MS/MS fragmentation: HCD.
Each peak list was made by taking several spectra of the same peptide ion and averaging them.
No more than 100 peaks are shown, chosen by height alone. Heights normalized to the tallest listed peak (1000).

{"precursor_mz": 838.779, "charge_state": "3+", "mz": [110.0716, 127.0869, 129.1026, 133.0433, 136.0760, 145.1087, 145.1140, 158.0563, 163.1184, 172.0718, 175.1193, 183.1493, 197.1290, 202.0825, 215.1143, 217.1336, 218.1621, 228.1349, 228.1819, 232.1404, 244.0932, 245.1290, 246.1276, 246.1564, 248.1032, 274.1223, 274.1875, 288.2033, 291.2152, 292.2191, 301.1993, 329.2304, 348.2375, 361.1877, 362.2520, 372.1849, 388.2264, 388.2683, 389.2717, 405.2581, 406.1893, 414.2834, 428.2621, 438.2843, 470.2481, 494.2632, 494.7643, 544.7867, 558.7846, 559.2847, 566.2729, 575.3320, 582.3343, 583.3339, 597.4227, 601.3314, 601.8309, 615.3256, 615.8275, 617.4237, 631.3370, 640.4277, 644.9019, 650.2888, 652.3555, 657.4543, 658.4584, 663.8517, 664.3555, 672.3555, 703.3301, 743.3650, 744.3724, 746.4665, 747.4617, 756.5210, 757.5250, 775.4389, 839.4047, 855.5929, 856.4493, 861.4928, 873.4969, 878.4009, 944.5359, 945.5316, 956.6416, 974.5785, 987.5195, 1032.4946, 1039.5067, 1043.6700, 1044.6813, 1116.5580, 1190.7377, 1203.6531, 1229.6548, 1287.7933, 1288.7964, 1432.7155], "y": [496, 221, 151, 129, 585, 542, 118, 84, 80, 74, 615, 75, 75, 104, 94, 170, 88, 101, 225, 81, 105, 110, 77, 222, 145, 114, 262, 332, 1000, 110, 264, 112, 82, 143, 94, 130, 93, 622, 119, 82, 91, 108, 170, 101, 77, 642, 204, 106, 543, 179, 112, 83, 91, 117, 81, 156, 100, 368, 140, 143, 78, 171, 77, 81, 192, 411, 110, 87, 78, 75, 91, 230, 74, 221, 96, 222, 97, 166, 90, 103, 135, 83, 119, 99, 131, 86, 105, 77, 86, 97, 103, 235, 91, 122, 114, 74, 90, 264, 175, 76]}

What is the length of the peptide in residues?
19 residues.

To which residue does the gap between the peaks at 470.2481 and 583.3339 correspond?
A difference of 113.0858 is observed; it matches leucine or isoleucine (L/I), residue mass 113.0841.

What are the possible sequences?
[+144.1021]-HSTIC[+57.0215]IILNDNDLDEGK[+144.1021]IR (confidence 99%)

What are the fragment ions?
imm. H 110.0716
imm. C(cam) 133.0433
tag ion 145.1087
y1 175.1193
y2 288.2033
b5++ 372.1849
b3 470.2481
b4 583.3339
y4 617.4237
b5 743.3650
b5 13C 744.3724
y5 746.4665
y5 13C 747.4617
b6 856.4493
y6 861.4928
y7 974.5785
y9 1203.6531
y11 1432.7155